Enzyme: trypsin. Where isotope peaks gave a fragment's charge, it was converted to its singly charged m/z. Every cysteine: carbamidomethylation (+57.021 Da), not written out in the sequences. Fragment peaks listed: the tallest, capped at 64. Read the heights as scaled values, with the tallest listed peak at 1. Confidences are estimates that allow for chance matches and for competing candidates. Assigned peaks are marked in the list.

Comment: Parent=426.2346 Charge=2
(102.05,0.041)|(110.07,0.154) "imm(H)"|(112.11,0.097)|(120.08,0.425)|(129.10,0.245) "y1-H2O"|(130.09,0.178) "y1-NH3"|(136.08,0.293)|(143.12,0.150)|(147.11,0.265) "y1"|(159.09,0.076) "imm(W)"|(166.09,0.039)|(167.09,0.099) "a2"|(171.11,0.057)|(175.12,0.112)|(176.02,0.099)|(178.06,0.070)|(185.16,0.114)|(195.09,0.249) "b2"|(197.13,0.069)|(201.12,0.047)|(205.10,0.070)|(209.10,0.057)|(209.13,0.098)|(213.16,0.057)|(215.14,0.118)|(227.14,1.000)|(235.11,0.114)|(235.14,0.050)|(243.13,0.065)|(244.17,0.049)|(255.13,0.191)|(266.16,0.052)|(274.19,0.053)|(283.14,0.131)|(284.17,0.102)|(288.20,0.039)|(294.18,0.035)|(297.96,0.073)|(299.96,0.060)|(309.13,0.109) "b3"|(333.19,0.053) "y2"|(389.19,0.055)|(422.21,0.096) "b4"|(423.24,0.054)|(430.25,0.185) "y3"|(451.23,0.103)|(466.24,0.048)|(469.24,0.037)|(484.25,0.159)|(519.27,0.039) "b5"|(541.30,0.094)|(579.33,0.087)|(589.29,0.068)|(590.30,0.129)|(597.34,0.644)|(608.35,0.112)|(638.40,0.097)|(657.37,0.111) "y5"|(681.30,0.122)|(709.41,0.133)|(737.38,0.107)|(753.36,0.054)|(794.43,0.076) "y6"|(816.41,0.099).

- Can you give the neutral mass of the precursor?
  Computed: 850.455 Da. Method: (m/z − 1.00728) × 2.

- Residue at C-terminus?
  That is lysine (K).

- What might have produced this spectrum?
  GHNLPWK (90%)